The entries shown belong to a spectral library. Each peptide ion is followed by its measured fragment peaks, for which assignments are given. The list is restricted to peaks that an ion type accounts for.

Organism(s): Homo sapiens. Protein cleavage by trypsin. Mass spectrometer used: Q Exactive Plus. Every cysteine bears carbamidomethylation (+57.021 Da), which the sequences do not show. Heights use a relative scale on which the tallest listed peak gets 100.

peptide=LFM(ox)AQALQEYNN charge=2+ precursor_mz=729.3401
136.076  100% (immonium Y)
247.105  73% (y2)
230.077  54% (y2-NH3)
233.164  49% (a2)
133.061  48% (y1)
261.159  38% (b2)
278.113  37% (internal YN)
258.108  35% (internal QE)
678.325  33% (b6)
120.081  28% (immonium F)
313.186  24% (internal QAL)
242.149  23% (internal LQ)
408.195  21% (b3)
347.138  18% (internal M(ox)AQ)
271.140  17% (internal AQA)
607.292  17% (b5)
371.192  16% (internal LQE)
479.233  15% (b4)
393.140  15% (y3-NH3)
614.329  15% (b6-CH4SO)
421.172  9% (internal QEY)
410.164  9% (y3)
649.263  8% (y5-H2O)
200.102  8% (internal AQ)
590.265  7% (b5-NH3)
185.128  6% (internal AL)
157.134  4% (internal AL-CO)
219.081  4% (internal M(ox)A)
Confidence in the match: 99%

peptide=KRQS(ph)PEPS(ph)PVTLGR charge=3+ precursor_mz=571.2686
642.393  100% (y6)
708.377  100% (b6-H3PO4)
808.469  97% (y8-H3PO4)
446.272  61% (y4)
482.283  56% (b4-H3PO4)
354.692  51% (b6-H3PO4²⁺)
453.725  47% (y8²⁺)
403.680  41% (b6²⁺)
538.610  32% (precursor-H3PO4³⁺)
806.355  31% (b6)
545.340  25% (y5)
486.716  23% (b8-H3PO4²⁺)
321.700  20% (y6²⁺)
404.736  20% (y8-H3PO4²⁺)
265.058  17% (internal S(ph)P)
227.102  17% (internal PE)
711.414  14% (y7-H3PO4)
175.119  13% (y1)
290.170  12% (b5-H3PO4²⁺)
580.265  10% (b4)
199.107  8% (internal PE-CO)
232.140  7% (y2)
215.128  4% (y4-NH3²⁺)
197.128  4% (internal PV)
285.203  3% (b2)
268.174  3% (b2-NH3)
Confidence in the match: 99%